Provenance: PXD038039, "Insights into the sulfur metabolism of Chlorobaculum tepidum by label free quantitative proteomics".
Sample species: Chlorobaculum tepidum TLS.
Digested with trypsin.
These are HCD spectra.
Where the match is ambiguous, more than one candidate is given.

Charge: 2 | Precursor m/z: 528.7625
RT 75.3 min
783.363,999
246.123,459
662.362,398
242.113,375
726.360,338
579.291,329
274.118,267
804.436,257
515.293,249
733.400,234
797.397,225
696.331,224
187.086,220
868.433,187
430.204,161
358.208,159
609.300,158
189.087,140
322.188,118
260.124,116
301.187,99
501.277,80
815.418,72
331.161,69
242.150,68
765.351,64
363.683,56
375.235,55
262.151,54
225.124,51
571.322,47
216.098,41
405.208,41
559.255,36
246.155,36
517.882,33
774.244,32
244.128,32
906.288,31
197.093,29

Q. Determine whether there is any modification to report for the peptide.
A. Reportable modification: yes; oxidation on M7.

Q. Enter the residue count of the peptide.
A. Its length is 10 residues.

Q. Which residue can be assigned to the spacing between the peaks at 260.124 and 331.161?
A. A residue mass of 71.037, that of alanine (A), matches the observed gap of 71.037.

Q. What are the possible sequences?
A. STAAFGM[Oxidation]LSR
Estimated probability: 0.99

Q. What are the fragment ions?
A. 189.087 (b2), 242.113 (b3-H2O), 244.128 (int TAA), 260.124 (b3), 262.151 (y2), 331.161 (b4), 358.208 (y3-NH3), 363.683 (y6²⁺), 375.235 (y3), 515.293 (y5-CH4SO), 579.291 (y5), 662.362 (y6-CH4SO), 726.360 (y6), 733.400 (y7-CH4SO), 797.397 (y7), 804.436 (y8-CH4SO), 868.433 (y8)
Further peaks fit a co-eluting peptide: SWSSGFTER (2+, m/z 528.74): 274.118 (b2), 405.208 (y3), 609.300 (y5), 696.331 (y6), 783.363 (y7)